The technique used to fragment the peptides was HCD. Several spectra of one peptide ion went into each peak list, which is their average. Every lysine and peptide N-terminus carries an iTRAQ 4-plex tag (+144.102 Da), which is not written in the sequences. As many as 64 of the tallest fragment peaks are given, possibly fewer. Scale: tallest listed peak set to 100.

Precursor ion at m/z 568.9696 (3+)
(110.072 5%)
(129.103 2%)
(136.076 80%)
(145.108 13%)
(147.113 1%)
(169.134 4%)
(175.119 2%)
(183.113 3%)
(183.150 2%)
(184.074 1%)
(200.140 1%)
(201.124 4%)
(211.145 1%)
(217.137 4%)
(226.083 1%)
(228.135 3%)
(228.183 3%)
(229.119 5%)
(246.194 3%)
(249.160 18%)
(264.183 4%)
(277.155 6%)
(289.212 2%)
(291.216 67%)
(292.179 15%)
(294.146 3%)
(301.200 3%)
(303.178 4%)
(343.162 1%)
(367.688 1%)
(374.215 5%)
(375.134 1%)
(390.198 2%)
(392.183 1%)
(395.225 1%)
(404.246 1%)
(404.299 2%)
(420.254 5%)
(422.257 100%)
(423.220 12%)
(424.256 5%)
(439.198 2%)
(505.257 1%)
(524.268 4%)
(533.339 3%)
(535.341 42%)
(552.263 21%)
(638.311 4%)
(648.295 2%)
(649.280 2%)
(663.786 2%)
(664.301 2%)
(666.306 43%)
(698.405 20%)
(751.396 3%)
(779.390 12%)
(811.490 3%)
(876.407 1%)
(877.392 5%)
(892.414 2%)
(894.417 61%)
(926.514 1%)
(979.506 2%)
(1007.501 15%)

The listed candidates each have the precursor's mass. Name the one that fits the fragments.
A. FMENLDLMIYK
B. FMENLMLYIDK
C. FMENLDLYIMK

Answer C: FMENLDLYIMK. The b and y ions that match come to 11 for A, 7 for B and 13 for C.

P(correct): 0.99
Interpreted peaks:
Imm-Y 136.076
whole tag 145.108
internal NL-CO 200.140
internal LD-CO 201.124
internal NL 228.135
internal LD 229.119
internal LY-CO 249.160
a1 264.183
internal LY 277.155
y1 291.216
b1 292.179
internal NLD 343.162
internal MEN 375.134
internal DLY 392.183
a2 395.225
y2-H2O 404.246
y2 422.257
b2 423.220
a3 524.268
y3 535.341
b3 552.263
a4 638.311
b4-H2O 648.295
b4-NH3 649.280
b4 666.306
y4 698.405
a5 751.396
b5 779.390
y5 811.490
b6-H2O 876.407
b6-NH3 877.392
b6 894.417
y6 926.514
a7 979.506
b7 1007.501